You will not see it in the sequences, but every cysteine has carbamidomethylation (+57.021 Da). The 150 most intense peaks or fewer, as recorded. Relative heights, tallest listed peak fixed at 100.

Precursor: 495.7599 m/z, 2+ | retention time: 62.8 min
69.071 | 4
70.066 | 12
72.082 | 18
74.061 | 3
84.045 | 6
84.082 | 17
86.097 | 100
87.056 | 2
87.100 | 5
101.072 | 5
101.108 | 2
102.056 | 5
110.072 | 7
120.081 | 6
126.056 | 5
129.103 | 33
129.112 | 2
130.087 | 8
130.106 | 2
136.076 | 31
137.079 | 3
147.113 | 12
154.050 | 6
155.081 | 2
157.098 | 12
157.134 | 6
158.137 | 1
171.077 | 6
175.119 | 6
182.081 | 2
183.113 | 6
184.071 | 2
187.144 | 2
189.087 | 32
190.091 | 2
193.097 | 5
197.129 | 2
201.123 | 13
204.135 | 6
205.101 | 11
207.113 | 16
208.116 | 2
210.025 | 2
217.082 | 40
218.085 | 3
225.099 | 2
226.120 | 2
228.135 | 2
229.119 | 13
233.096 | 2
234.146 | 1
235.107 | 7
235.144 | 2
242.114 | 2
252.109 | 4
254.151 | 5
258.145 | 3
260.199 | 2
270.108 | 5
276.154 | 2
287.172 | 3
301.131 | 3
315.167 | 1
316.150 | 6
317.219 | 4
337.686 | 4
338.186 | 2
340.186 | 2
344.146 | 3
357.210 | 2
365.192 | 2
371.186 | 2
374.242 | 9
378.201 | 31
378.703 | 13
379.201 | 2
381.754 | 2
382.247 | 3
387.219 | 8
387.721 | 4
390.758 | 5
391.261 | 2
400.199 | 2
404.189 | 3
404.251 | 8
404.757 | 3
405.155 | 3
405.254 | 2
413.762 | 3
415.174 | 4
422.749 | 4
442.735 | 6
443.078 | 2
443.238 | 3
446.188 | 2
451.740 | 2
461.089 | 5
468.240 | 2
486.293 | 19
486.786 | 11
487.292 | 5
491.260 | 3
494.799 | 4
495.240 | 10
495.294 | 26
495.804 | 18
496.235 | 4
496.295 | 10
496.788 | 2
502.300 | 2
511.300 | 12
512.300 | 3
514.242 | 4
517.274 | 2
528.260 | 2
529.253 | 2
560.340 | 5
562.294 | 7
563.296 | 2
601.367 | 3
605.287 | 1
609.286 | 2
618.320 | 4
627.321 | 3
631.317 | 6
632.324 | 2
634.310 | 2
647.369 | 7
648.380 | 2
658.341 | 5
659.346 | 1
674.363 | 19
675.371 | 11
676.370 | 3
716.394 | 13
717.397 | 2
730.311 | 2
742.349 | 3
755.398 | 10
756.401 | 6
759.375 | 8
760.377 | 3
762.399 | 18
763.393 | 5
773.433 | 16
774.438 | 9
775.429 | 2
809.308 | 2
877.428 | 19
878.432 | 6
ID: IDDSGVSIGK
Assignment confidence: 0.99
Modified residues: none | Elemental formula: C41H71N11O17 | Precursor mass error: +2.3 ppm | Explained intensity: 32% | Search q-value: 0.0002 | Protein's organism: Saccharomyces cerevisiae | Order not shown by the fragments: G5-V6
Peak annotations:
* 86.097 = imm. L/I
* 129.103 = y(1)-H2O
* 486.293 = y(5)-NH3
* 877.428 = y(9)
* 762.399 = y(8)
* 72.082 = imm. V
* 84.082 = imm. K-NH3
* 201.123 = a(2)
* 229.119 = b(2)
* 147.113 = y(1)
* 404.251 = y(4)
* 130.087 = y(1)-NH3
* 647.369 = y(7)
* 878.432 = y(9) isotope
* 204.135 = y(2)
* 316.150 = a(3)
* 487.292 = y(5)-NH3 isotope
* 87.100 = imm. L/I isotope
* 560.340 = y(6)
* 317.219 = y(3)
* 258.145 = int SIG
* 344.146 = b(3)
* 130.106 = y(1)-H2O isotope
* 405.254 = y(4) isotope
* 101.108 = imm. K

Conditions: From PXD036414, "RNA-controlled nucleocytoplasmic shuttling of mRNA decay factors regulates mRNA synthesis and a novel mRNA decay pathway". This sample is of Saccharomyces cerevisiae origin. FLAG-tagged Xrn1 interactome affinity purified from yeast, separated by SDS-PAGE, in-gel trypsin digestion, LC-MS/MS on Q Exactive. Sample details: treatment: anti-FLAG pull-down (bait Xrn1-FLAG); extract: SDS-PAGE in-gel tryptic digest. The digestion used trypsin. Spectra from Q Exactive, fragmentation method HCD.